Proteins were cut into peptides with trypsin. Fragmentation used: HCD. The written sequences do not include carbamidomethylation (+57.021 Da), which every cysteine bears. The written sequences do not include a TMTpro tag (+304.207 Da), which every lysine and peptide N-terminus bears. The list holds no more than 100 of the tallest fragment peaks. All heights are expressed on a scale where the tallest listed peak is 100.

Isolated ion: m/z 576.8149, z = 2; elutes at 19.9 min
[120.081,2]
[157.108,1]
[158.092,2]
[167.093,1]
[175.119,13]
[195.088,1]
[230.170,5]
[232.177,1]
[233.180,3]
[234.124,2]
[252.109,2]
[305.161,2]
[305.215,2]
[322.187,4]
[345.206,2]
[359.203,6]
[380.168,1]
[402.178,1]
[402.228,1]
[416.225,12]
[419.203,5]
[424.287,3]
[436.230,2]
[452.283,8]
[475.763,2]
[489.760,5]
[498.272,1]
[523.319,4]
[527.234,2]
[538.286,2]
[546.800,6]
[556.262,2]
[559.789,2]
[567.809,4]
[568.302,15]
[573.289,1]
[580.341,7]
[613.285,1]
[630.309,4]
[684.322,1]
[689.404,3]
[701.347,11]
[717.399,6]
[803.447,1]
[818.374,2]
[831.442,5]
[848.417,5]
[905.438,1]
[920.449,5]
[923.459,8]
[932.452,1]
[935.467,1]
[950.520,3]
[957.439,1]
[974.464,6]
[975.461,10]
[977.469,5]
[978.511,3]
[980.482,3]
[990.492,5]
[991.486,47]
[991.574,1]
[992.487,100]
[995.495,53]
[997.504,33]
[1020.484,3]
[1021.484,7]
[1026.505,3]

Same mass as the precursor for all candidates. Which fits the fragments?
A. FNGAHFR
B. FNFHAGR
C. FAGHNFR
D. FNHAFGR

Option C, FAGHNFR.

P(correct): 99%
Annotated peaks: 175.119 -> y(1) +R, 322.187 -> y(2) +F, 436.230 -> y(3) +N, 573.289 -> y(4) +H, 630.309 -> y(5) +G, 701.347 -> y(6) +A, 452.283 -> b(1) +F, 523.319 -> b(2) +A, 580.341 -> b(3) +G, 717.399 -> b(4) +H, 359.203 -> b(4)++, 831.442 -> b(5) +N, 416.225 -> b(5)++, 978.511 -> b(6) +F, 489.760 -> b(6)++, 157.108 -> y(1)-H2O, 158.092 -> y(1)-NH3, 305.161 -> y(2)-NH3, 419.203 -> y(3)-NH3, 556.262 -> y(4)-NH3, 613.285 -> y(5)-NH3, 684.322 -> y(6)-NH3, 424.287 -> a(1), 689.404 -> a(4), 803.447 -> a(5), 950.520 -> a(6), 567.809 -> p-H2O++, 568.302 -> p-NH3++, 380.168 -> internal AGHN, 120.081 -> immonium F, 305.215 -> cleaved tag